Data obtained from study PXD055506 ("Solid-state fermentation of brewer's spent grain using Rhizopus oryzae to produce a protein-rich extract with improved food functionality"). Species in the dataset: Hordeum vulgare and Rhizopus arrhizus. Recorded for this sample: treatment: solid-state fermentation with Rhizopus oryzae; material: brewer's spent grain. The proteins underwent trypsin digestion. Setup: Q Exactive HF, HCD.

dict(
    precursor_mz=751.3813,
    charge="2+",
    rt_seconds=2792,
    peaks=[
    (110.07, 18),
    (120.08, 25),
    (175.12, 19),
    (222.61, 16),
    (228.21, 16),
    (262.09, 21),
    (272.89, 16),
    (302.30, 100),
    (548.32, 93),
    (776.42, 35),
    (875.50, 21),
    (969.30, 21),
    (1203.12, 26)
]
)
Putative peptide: AFNM[+15.9949]FVLDPIYR (prob. 0.90)
Molecular formula: C71H104N16O18S | Calculated mass: 1500.7435 Da | Bonds covered: 4 of 11 | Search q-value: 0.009 | Source protein: Elongation factor 2 (G6F64_013654, A0A9P7BJQ2) | Residues: 113-124 | Species: Rhizopus oryzae
Ion assignments: y1 at 175.12, y4 at 548.32, y6 at 776.42, y7 at 875.50, internal-NM[+15.9949] at 262.09, imm F at 120.08